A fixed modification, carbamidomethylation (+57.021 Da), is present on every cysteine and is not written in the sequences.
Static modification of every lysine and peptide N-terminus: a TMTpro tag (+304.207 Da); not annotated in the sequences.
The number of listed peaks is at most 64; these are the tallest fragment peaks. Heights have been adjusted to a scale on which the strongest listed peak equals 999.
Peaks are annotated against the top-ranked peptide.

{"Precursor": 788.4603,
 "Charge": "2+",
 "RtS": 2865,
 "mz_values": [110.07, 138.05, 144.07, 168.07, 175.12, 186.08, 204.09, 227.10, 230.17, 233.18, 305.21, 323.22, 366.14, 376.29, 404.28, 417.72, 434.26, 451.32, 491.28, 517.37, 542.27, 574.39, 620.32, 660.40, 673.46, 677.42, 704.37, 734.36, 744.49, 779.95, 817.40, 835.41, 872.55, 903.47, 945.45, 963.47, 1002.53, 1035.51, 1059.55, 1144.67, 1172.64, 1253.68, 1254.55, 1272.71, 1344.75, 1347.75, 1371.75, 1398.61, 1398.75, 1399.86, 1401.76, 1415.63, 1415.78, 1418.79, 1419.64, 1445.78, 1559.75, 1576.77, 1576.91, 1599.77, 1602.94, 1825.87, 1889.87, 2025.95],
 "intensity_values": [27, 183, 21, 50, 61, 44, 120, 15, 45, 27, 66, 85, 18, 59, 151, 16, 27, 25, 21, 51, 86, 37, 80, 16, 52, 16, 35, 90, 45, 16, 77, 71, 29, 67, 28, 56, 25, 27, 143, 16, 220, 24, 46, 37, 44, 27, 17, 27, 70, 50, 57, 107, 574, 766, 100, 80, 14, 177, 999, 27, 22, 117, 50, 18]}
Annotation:
y12 1172.64
b1 404.28
y11 1059.55
y9 903.47
whole tag 305.21
y1 175.12
a1 376.29
b4 673.46
b2 517.37
b5 744.49
b3 574.39
y7 704.37
b6 872.55
y10 1002.53
b9 1144.67
precursor-NH3²⁺ 779.95
Ranking:
  VIGVAQGSQVTGR 0.99
Mods: only the fixed ones
Precursor error: -0.3 ppm
Matched intensity: 18%
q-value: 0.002
Source protein: Proliferation-associated protein 2G4 (Pa2g4, Q6AYD3)
Location: 126-138
Order taken from the database: G7-Q9, V10-G12

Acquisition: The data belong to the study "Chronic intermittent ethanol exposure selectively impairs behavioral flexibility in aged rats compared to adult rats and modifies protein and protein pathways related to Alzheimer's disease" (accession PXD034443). The sample comes from Rattus norvegicus. Sample conditions: material: hippocampus; time: aged (70 weeks old at start); tmt mix: ethanol gavage and water gavage rats; fraction: 9. Enzyme used for proteolysis: trypsin. Measured on Q Exactive HF.